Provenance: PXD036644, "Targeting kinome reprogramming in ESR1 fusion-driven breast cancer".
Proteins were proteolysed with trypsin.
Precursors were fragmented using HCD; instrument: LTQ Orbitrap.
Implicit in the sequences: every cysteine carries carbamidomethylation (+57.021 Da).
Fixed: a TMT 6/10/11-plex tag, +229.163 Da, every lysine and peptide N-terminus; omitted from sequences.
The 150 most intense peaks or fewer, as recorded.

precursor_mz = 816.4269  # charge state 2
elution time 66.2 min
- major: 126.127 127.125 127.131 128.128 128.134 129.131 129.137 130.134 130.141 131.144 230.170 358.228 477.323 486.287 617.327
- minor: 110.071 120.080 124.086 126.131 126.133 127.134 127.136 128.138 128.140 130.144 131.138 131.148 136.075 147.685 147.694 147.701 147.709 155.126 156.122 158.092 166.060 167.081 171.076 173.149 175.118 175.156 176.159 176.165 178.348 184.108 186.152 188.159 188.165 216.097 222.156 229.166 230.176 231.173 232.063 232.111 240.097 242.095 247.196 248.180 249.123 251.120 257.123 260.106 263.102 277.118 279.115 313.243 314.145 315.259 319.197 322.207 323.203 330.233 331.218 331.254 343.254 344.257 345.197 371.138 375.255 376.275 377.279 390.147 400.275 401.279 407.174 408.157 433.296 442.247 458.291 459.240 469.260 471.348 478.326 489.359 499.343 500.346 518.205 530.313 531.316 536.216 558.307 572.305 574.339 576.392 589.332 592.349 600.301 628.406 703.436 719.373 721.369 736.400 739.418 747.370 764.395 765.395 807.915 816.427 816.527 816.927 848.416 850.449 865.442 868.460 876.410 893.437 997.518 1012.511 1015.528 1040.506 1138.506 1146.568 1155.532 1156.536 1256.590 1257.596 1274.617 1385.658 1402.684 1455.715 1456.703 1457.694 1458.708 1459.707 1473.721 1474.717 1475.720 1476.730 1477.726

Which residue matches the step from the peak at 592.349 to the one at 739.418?
The residue mass of phenylalanine (F) is 147.068, which matches the gap of 147.069.

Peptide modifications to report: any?
No modifications to list.

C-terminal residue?
Residue: lysine (K).

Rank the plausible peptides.
QQMFEFDTK
Assignment confidence: 0.99
Also possible: -

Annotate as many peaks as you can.
Imm-F (120.080), reporter ion (126.127), reporter ion (126.131), reporter ion (126.133), reporter ion (127.125), reporter ion (127.131), reporter ion (127.134), reporter ion (127.136), reporter ion (128.128), reporter ion (128.134), reporter ion (128.138), reporter ion (128.140), reporter ion (129.131), reporter ion (129.137), reporter ion (130.134), reporter ion (130.141), reporter ion (130.144), reporter ion (131.138), reporter ion (131.144), reporter ion (131.148), cleaved tag (230.170), cleaved tag isotope (231.173), QM-28 internal (232.111), FE-28 internal (249.123), MF-28 internal (251.120), QM internal (260.106), FD internal (263.102), FE internal (277.118), MF internal (279.115), a1 (330.233), b1 (358.228), y1 (376.275), y1 isotope (377.279), MFE-18 internal (390.147), QMF internal (407.174), MFE internal (408.157), a2 (458.291), b2-17 (469.260), y2 (477.323), y2 isotope (478.326), b2 (486.287), QMFE internal (536.216), y3-18 (574.339), a3 (589.332), y3 (592.349), b3-17 (600.301), b3 (617.327), a4 (736.400), y4 (739.418), b4-17 (747.370), b4 (764.395), b4 isotope (765.395), parent-17^2 (807.915), parent^2 (816.427), parent^2 isotope (816.927), y5-18 (850.449), a5 (865.442), y5 (868.460), b5-17 (876.410), b5 (893.437), y6-18 (997.518), a6 (1012.511), y6 (1015.528), b6 (1040.506), b7-17 (1138.506), y7 (1146.568), b7 (1155.532), b7 isotope (1156.536), b8 (1256.590), y8-17 (1257.596), y8 (1274.617)

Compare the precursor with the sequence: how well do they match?
From the calculated m/z, 816.4288, an error of -2.3 ppm follows.

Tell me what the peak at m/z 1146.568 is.
m/z 1146.568 is identified as y7, representing the last 7 residues (MFEFDTK), charge 1+.